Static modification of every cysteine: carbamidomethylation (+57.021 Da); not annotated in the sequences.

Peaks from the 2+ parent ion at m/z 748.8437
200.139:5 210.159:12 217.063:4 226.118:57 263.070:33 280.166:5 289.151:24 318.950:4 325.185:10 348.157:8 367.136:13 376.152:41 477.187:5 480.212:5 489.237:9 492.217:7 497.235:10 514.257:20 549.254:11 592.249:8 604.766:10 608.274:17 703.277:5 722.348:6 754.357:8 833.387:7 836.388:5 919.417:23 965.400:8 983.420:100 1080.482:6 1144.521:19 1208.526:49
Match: M(ox)DIIQHGGDPQVGN (0.99)
Modified residues: oxidation on M1 | Precursor mass error: +0.2 ppm | Explained intensity: 74% | Bonds covered: 7 of 13 | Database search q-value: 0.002 | Source protein: Photosystem I reaction center subunit XI (psaL, Q54753) | Protein positions: 1-14 | Neutral mass: 1495.673 Da
Assigned peaks:
m/z 226.12: int PQ
m/z 263.07: b2
m/z 289.15: y3
m/z 325.19: int PQV
m/z 348.16: a3
m/z 367.14: int HGGD
m/z 376.15: b3
m/z 489.24: b4
m/z 492.22: b9(2+)
m/z 497.24: y5-17
m/z 514.26: y5
m/z 604.77: b11(2+)
m/z 754.36: b6
m/z 965.40: b9-18
m/z 983.42: b9
m/z 1080.48: b10
m/z 1208.53: b11

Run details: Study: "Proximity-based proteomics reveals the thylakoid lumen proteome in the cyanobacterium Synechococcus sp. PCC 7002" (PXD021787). Species listed for the study: Synechococcus sp. and Picosynechococcus sp. PCC 7002. Recorded for this sample: strain: PCC 7002; material: cells; medium: A+ medium, 37 °C, continuous light; treatment: biotin-phenol 2.5 mM 30 min then H2O2 10 mM 1 min (APEX2 labelling); extract: streptavidin enrichment of biotinylated proteins, on-bead trypsin digest. The protein sample was treated with trypsin for digestion. Tandem mass spectra were obtained on Q Exactive HF-X. The peak lists were processed by MaxQuant, which moves fragments of known charge to their 1+ m/z.